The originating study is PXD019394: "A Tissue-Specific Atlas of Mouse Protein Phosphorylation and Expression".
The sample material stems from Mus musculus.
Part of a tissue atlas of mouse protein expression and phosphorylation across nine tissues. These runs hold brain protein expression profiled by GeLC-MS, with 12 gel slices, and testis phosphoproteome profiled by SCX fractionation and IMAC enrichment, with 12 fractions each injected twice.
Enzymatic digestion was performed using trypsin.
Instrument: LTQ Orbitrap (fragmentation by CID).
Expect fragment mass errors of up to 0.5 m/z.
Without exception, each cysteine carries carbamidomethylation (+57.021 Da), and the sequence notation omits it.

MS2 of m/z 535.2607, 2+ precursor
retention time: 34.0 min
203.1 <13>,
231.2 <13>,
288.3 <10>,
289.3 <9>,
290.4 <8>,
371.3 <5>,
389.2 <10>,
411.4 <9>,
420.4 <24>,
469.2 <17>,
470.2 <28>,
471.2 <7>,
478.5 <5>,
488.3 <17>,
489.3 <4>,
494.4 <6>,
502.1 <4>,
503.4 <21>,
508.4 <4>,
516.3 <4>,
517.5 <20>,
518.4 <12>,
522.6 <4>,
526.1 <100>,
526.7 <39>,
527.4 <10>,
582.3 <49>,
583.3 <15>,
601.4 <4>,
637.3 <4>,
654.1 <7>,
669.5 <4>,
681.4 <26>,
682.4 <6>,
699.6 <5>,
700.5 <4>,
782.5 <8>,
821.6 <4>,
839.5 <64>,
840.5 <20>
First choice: MVGTVIM(ox)M(ox)R 0.90
Theoretical neutral mass: 1068.5130 Da | Intensity explained: 64% | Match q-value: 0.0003 | From protein: Hippocalcin-like protein 4 (Hpcal4, Q8BGZ1) | Neutral mass: 1068.507 Da
Labelled peaks: y3 (469.2), y4 (582.3), y5 (681.4), y6 (782.5), y7 (839.5), y7²⁺ (420.4), b2 (231.2), b3 (288.3), b4 (389.2), b5 (488.3), b6 (601.4), y7-H2O²⁺ (411.4), b4-H2O (371.3), a2 (203.1), precursor-H2O²⁺ (526.1), b5 iso1 (489.3), y5 iso1 (682.4), y7 iso1 (840.5)